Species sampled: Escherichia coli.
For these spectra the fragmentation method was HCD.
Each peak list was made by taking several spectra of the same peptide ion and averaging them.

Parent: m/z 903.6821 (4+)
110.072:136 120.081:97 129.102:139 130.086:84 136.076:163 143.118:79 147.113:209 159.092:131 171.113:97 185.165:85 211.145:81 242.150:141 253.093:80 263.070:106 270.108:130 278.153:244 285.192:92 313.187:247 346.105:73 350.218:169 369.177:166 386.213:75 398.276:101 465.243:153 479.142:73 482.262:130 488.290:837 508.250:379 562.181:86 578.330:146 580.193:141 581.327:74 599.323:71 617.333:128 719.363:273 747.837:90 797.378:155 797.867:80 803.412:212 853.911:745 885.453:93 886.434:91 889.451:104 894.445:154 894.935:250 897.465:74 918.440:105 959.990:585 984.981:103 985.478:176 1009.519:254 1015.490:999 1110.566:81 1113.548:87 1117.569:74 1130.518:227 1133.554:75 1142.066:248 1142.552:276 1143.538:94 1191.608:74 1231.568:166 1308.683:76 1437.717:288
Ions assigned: 110.072 Imm-H; 129.102 y1-H2O; 130.086 y1-NH3; 147.113 y1; 159.092 Imm-W; 185.165 a2; 211.145 internal PI; 253.093 internal HD; 263.070 internal DM[Oxidation]; 270.108 internal PGD; 278.153 y2; 350.218 b3; 369.177 internal PGDV; 465.243 b4; 479.142 internal DM[Oxidation]TD; 482.262 internal PGDVL; 488.290 y4; 508.250 y8²⁺; 578.330 b5; 581.327 internal PGDVLV; 599.323 y5-H2O; 617.333 y5; 719.363 b12²⁺; 803.412 y6; 853.911 b15²⁺; 894.445 b16-H2O²⁺; 894.935 b16-NH3²⁺; 918.440 y7; 959.990 b17²⁺; 1009.519 b18²⁺; 1015.490 y8; 1117.569 b20²⁺; 1130.518 y9; 1231.568 y10; 1308.683 b11; 1437.717 b12
Assignment: VIHDISEMNRIEPGDVLVTDM[Oxidation]TDPDWEPIMK, firm
Mods: oxidation on M21
Formula: C156H247N39O53S3
Cleavages seen: 18 of 30
Source protein: Phosphoenolpyruvate synthase (ppsA, P23538)
Location: 376-406
Stretches of unproven order: V1-H3, S6-I11, P13-D15, V16-L17, T19-D20, P28-I29